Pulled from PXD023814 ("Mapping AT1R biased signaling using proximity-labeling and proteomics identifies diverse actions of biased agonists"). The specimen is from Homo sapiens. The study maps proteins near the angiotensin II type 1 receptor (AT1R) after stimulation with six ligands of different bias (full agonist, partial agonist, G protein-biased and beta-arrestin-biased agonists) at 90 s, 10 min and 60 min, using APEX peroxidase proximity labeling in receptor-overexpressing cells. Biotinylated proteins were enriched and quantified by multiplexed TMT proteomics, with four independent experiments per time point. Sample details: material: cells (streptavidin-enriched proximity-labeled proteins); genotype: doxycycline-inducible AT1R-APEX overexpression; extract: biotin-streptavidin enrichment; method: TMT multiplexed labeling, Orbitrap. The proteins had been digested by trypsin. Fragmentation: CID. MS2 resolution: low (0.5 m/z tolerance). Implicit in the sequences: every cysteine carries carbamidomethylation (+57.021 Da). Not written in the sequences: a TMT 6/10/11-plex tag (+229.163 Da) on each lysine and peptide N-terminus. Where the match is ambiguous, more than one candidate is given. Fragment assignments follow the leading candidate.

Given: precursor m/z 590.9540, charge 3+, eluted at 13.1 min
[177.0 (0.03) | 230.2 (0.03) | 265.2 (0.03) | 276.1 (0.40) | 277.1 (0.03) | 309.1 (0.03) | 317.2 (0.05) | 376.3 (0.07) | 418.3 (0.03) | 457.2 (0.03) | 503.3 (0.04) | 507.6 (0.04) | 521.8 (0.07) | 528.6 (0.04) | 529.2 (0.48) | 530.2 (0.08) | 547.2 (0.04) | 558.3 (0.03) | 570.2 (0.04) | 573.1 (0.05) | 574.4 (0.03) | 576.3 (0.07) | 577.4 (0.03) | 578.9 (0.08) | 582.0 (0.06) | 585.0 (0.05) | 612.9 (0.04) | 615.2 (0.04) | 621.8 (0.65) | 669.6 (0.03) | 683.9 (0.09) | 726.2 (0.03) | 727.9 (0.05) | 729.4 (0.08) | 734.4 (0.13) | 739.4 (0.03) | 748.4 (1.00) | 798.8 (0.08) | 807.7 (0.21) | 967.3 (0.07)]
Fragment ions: 276.1 [y2], 317.2 [b1], 521.8 [b7++], 529.2 [b3], 530.2 [b3 isotope], 578.9 [b8++], 615.2 [y5], 621.8 [y10++], 683.9 [b10++], 727.9 [y12++], 729.4 [y6], 748.4 [b11++]
Best match: SPDFTNENPLETR, carrying a sodium ion in place of a proton (+21.982 Da) at an undetermined site - 40%; another sequence or form - 60%
Measured neutral mass: 1769.840 Da